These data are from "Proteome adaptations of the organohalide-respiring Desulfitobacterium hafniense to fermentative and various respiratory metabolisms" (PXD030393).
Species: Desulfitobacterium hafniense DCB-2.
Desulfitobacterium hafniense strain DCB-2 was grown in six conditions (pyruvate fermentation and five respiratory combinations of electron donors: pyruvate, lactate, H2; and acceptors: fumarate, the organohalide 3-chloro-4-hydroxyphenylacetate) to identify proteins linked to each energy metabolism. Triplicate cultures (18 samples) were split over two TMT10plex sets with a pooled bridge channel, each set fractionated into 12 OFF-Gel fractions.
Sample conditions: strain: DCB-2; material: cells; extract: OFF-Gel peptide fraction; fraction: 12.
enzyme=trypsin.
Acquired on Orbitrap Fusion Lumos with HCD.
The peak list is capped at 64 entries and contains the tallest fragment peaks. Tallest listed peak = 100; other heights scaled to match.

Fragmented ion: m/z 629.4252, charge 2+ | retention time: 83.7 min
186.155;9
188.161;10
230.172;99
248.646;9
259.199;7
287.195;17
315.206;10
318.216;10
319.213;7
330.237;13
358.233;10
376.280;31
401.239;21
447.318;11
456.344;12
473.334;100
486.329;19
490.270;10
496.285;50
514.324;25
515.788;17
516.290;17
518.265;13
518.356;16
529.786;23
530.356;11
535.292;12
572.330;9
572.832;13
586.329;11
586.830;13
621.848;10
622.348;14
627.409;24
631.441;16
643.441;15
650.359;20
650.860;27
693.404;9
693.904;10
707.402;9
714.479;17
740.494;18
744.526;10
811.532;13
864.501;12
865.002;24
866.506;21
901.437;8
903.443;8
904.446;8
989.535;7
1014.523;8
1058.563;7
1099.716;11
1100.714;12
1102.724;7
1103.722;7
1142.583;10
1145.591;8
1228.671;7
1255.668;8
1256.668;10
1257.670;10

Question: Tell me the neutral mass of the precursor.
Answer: 1256.836 Da; that is (m/z − 1.00728) times 2.

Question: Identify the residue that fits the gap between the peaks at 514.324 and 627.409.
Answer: Subtraction gives 113.085, which matches the residue mass of leucine or isoleucine (L/I) (113.084).

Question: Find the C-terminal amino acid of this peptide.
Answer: Lysine (K)

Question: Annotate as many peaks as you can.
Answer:
376.280 → y1+ +K[+229.1629]
447.318 → y2+ +A
518.356 → y3+ +A
631.441 → y4+ +L
744.526 → y5+ +I
486.329 → y7++ +NI
287.195 → b1+ +[+229.1629]-G
401.239 → b2+ +N
514.324 → b3+ +I
627.409 → b4+ +I
740.494 → b5+ +L
811.532 → b6+ +A
259.199 → a1+
230.172 → tag ion

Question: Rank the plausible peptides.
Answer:
1. [+229.1629]-GNIILAAK[+229.1629] 99%

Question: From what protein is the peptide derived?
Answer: Malate dehydrogenase (Dhaf_4412, B8FVL5), residues 183 to 190.

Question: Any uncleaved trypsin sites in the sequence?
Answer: Missed cleavages: none.

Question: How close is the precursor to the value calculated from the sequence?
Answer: The calculated value is m/z 629.4184, and the resulting error is +10.8 ppm.

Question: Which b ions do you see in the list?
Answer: b1, b2, b3, b4, b5 and b6.